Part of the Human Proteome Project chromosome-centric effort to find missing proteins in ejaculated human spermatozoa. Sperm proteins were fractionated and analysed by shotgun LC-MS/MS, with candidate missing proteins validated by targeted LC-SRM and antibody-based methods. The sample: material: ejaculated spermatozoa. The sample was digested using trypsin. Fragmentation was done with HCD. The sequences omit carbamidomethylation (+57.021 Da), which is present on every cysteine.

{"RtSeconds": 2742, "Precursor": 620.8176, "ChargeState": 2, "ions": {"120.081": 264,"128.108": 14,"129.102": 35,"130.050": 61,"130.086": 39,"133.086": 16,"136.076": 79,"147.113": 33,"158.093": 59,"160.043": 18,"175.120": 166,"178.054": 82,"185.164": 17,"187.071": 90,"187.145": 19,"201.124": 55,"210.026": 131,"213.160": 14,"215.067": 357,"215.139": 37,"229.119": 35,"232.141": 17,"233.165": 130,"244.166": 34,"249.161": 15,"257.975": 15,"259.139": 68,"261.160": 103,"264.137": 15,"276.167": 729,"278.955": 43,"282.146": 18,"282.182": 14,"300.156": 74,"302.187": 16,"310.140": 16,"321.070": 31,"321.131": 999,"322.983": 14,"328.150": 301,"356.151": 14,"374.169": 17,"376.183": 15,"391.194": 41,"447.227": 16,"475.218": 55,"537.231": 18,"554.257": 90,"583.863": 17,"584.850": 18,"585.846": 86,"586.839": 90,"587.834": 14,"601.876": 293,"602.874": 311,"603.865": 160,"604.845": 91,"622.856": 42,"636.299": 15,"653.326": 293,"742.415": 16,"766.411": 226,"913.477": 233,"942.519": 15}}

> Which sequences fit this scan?
1. [Acetyl]-GDIFIVYDTR, probability 0.90

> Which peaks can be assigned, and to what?
120.081 = imm F, 136.076 = imm Y, 158.093 = y1-NH3, 175.120 = y1, 185.164 = internal IV-CO, 187.071 = a2, 201.124 = internal DI-CO, 213.160 = internal IV, 215.067 = b2, 229.119 = internal DI, 233.165 = internal IF-CO, 259.139 = y2-NH3, 261.160 = internal IF, 276.167 = y2, 300.156 = a3, 310.140 = b3-H2O, 328.150 = b3, 374.169 = y3-NH3, 391.194 = y3, 447.227 = a4, 475.218 = b4, 537.231 = y4-NH3, 554.257 = y4, 636.299 = y5-NH3, 653.326 = y5, 766.411 = y6, 913.477 = y7

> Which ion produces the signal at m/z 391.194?
The peak at m/z 391.194 comes from y3, that is, the last 3 residues (DTR), charge 1+.

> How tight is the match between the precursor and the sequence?
m/z calculated: 620.8141. Resulting error: +5.7 ppm.